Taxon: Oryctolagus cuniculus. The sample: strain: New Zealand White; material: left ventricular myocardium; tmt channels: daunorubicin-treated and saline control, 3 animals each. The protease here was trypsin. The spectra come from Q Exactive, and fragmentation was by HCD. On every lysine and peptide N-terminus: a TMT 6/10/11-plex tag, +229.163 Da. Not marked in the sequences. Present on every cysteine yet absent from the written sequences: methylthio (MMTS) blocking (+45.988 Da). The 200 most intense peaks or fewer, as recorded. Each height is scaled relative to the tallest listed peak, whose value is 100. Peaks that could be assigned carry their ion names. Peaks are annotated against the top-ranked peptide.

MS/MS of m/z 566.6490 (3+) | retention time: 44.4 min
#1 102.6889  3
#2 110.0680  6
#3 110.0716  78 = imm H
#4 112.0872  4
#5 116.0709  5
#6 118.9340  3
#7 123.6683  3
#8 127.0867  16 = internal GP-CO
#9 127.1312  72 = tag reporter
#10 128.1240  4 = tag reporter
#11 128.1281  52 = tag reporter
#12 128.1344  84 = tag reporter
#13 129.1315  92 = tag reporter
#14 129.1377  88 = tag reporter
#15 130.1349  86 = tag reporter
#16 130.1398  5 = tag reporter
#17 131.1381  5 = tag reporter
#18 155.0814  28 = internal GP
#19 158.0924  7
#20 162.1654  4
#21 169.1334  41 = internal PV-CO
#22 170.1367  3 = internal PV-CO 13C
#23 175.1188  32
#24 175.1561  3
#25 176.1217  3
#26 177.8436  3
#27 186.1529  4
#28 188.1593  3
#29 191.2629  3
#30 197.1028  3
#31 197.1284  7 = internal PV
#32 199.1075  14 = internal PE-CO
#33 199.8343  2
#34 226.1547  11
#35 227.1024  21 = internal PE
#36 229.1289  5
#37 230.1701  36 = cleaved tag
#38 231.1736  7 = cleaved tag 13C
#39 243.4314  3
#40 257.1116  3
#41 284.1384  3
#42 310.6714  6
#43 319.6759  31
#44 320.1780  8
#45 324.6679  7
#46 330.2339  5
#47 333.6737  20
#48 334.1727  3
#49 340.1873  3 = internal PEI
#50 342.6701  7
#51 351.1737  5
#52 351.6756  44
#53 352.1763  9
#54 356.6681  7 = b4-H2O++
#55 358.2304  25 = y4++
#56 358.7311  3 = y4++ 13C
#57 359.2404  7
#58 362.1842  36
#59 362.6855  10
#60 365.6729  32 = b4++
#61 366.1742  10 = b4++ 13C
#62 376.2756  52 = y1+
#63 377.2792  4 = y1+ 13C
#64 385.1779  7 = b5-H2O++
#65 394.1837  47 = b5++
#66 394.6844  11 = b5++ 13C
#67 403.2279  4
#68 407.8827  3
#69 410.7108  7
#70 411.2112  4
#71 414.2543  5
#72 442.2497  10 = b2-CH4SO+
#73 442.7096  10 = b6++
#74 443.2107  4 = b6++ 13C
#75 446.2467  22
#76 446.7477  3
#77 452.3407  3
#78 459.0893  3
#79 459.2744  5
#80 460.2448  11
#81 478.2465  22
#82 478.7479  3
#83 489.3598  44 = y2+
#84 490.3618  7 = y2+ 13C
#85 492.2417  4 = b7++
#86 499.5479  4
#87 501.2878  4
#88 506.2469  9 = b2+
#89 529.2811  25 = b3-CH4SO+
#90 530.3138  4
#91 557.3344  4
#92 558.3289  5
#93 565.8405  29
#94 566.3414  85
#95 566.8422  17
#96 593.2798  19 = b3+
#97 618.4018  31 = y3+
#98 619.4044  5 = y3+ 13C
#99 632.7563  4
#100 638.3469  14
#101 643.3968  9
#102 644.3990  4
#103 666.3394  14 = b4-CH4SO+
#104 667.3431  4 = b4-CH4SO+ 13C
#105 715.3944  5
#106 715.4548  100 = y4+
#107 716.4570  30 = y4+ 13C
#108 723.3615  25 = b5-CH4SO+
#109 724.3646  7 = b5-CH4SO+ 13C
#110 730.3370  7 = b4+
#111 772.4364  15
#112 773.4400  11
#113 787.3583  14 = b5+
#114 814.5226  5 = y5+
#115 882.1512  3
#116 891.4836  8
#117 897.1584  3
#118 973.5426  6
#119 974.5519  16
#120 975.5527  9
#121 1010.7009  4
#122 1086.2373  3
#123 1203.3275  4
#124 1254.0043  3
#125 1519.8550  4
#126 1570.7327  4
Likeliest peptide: M(ox)ESHGPVPEIK
P(correct): 99%
Alternatives: -
Mods: oxidation on M1
Backbone bonds with an ion: 9 of 10
From protein: Hydroxysteroid dehydrogenase-like protein 2 (HSDL2, G1TCE9)
Precursor neutral mass: 1696.925 Da
Residues the ladder does not order: M1-E2